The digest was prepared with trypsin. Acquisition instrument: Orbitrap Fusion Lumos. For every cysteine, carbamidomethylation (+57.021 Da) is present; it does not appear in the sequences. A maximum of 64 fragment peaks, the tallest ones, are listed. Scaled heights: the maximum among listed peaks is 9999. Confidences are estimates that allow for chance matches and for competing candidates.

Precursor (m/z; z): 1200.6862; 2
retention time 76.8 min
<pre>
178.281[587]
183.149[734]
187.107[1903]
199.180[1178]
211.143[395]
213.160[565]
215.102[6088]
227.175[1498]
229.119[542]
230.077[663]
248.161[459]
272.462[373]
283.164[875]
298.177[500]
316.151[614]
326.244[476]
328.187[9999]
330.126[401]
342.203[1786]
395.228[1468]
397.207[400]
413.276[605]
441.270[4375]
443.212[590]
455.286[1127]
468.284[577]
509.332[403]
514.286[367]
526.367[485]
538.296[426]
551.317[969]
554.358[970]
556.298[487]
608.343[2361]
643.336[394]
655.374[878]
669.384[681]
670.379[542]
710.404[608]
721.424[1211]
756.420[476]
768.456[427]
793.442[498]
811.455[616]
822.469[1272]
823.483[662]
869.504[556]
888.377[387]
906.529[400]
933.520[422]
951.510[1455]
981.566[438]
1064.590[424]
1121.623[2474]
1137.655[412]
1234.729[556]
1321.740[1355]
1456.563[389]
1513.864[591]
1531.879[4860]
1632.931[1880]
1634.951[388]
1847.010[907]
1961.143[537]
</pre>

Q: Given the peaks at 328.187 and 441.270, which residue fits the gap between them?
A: The peaks are 113.083 apart, matching leucine or isoleucine (L/I) with residue mass 113.084.

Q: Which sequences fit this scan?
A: {"DVLLLDVTPLSLGIETLGGVFTK": "confident"}

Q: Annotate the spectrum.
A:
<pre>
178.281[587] ?
183.149[734] internal PL-CO
187.107[1903] a2
199.180[1178] internal LL-CO
211.143[395] internal PL
213.160[565] internal VL
215.102[6088] b2
227.175[1498] internal LL
229.119[542] internal LD
230.077[663] ?
248.161[459] y2
272.462[373] ?
283.164[875] ?
298.177[500] internal VTP
316.151[614] internal DVT
326.244[476] internal VLL
328.187[9999] b3
330.126[401] ?
342.203[1786] internal LLD
395.228[1468] y3
397.207[400] ?
413.276[605] a4
441.270[4375] b4
443.212[590] ?
455.286[1127] internal LLLD
468.284[577] internal PLSLG
509.332[403] ?
514.286[367] ?
526.367[485] ?
538.296[426] ?
551.317[969] y5
554.358[970] b5
556.298[487] ?
608.343[2361] y6
643.336[394] ?
655.374[878] ?
669.384[681] b6
670.379[542] ?
710.404[608] ?
721.424[1211] y7
756.420[476] ?
768.456[427] b7
793.442[498] ?
811.455[616] ?
822.469[1272] y8
823.483[662] ?
869.504[556] b8
888.377[387] ?
906.529[400] ?
933.520[422] y9-H2O
951.510[1455] y9
981.566[438] ?
1064.590[424] y10
1121.623[2474] y11
1137.655[412] ?
1234.729[556] y12
1321.740[1355] y13
1456.563[389] ?
1513.864[591] y15-H2O
1531.879[4860] y15
1632.931[1880] y16
1634.951[388] ?
1847.010[907] y18
1961.143[537] ?
</pre>

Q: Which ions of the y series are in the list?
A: y2, y3, y5, y6, y7, y8, y9, y10, y11, y12, y13, y15, y16 and y18.

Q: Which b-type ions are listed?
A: b2, b3, b4, b5, b6, b7 and b8.

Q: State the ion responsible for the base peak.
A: It is b3 at m/z 328.187: the first 3 residues (DVL), charge 1+.

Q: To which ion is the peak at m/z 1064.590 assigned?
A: m/z 1064.590: y10, the last 10 residues (IETLGGVFTK), charge 1+.